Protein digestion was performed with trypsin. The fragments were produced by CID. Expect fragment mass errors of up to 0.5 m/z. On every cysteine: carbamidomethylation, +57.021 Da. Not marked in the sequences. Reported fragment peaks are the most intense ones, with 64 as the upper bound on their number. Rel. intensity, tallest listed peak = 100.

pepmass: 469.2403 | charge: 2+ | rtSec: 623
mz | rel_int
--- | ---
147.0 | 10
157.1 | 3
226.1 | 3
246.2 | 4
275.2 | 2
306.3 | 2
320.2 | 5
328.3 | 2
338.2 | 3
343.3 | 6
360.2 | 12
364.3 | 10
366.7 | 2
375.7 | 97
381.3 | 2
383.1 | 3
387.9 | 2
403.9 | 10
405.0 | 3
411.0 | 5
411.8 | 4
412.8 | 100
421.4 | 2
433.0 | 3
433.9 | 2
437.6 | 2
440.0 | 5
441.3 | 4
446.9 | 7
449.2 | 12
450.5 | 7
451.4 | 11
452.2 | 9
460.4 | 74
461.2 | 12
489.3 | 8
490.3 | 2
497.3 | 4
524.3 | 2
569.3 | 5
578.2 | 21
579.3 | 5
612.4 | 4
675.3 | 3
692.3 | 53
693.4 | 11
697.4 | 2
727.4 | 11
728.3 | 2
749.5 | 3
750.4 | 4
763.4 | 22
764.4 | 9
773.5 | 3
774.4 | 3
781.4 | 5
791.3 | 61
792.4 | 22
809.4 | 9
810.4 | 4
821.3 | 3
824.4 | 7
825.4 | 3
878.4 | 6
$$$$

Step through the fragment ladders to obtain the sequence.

The precursor appears at m/z 469.2403 with charge 2+; its neutral mass is 936.466 Da.

y ladder as read from the C-terminus, with water plus a proton (19.018) as the base:
y1 147.0: +128.0 = K/Q
y2 246.2: +99.2 = V
y3 360.2: +114.0 = N
y4 489.3: +129.1 = E
y6 781.4: +292.1 = perhaps E + Y (order unknown)
What is left from the last y ion to MH+: 156.1 = R

Reading the b ions from the N-terminus, with a proton (1.007) as the start:
b2 320.2: +319.2 = perhaps R + Y (order unknown)
b3 449.2: +129.0 = E
b4 578.2: +129.0 = E
b5 692.3: +114.1 = N
b6 791.3: +99.0 = V
How far from the last b ion to MH+ minus water? 128.2 = K/Q

From b 320.2, y 781.4 and the neutral mass: 163.1 = Y

With a calculated mass of 936.466 Da, RYEENVK is the matched peptide. The masses do not tell K from Q, so that choice is not read from the ladders.

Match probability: 0.99
Ion assignments: 147.0 y1, 246.2 y2, 360.2 y3, 489.3 y4, 781.4 y6, 320.2 b2, 449.2 b3, 578.2 b4, 692.3 b5, 791.3 b6, 343.3 y3-17, 675.3 b5-17, 774.4 b6-17, 763.4 y6-18 or a6, 460.4 precursor-18^2+, 490.3 y4 M+1, 579.3 b4 M+1, 693.4 b5 M+1, 792.4 b6 M+1